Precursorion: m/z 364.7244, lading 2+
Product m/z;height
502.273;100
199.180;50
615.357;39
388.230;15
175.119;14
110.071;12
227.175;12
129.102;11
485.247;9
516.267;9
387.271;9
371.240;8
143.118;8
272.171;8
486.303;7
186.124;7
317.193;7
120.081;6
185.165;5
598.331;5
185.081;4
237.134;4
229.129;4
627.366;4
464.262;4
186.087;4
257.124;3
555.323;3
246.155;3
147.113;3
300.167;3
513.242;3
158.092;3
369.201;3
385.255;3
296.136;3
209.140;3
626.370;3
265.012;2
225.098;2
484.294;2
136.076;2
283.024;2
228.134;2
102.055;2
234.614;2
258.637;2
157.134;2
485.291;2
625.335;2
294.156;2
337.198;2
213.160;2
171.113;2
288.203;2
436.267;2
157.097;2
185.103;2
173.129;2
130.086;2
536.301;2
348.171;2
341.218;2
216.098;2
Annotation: y1 (175.119), y2 (246.155), y3 (317.193), y4 (388.230), y5 (502.273), y6 (615.357), b2 (227.175), b3 (341.218), y1-NH3 (158.092), y2-NH3 (229.129), y3-NH3 (300.167), y5-NH3 (485.247), y6-NH3 (598.331), a2 (199.180), internal-NA (186.087), internal-LN (228.134), internal-NAA (257.124)
Assignment: ILNAAAR
Confidence in the match: 95%
Alternatives: LLNAAAR [5%]
The I/L forms fit the peaks equally well.
Modified residues: none
Chemical formula: C31H57N11O9
Calculated monoisotopic mass: 727.4341 Da
Mass error: +0.2 ppm
Explained intensity: 61%
Bonds covered: 6 of 6
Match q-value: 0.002
Precursor neutral mass: 727.434 Da

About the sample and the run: The digestion used trypsin. Instrument = Orbitrap Exploris 480; fragmentation = HCD.